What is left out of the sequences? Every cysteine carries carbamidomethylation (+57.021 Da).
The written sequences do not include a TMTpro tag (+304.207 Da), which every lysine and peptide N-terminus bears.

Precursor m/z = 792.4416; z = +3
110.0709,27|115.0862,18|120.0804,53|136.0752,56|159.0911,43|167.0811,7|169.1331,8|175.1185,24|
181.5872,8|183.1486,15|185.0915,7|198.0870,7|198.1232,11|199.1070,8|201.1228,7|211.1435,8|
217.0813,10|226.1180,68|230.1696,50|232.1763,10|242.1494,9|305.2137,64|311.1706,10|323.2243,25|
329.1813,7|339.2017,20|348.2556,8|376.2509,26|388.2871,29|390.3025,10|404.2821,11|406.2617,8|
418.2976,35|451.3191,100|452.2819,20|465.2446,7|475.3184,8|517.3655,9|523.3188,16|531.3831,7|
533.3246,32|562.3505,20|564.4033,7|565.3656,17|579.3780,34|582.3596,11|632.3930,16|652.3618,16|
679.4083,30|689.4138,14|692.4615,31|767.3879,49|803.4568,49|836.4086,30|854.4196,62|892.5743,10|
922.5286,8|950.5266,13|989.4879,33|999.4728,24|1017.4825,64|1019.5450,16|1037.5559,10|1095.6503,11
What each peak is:
ion	m/z
Imm-F	120.0804
Imm-Y	136.0752
internal PQ-CO	198.1232
internal SI	201.1228
internal PQ	226.1180
internal QL	242.1494
whole tag	305.2137
internal LQS-H2O	311.1706
internal LQS	329.1813
internal PQL	339.2017
a1	348.2556
b1	376.2509
y1	451.3191
b2	523.3188
y2-NH3	562.3505
y2	579.3780
b3	652.3618
y3	692.4615
b4	767.3879
b5-H2O	836.4086
b5	854.4196
y5	892.5743
a6	989.4879
b6-H2O	999.4728
b6	1017.4825
Suggested sequence: AFEDSYPQLQSIIQK
ID confidence: 0.99
Chemical formula: C96[13C]14H173N21[15N]4O32 | Theoretical neutral mass: 2374.3030 Da | Mass error: +0.0 ppm | Bonds covered: 10 of 14 | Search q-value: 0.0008 | Source protein: VPS35 endosomal protein-sorting factor-like (Vps35l, Q8BWQ6) | Residues: 538-552 | Taxon: Mus musculus | Stretches of unproven order: P7-Q10, S11-I12

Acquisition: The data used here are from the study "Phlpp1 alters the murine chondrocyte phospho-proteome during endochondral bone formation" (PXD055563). Derived from Mus musculus. Digestion was done with trypsin. MS used: Orbitrap Fusion Lumos.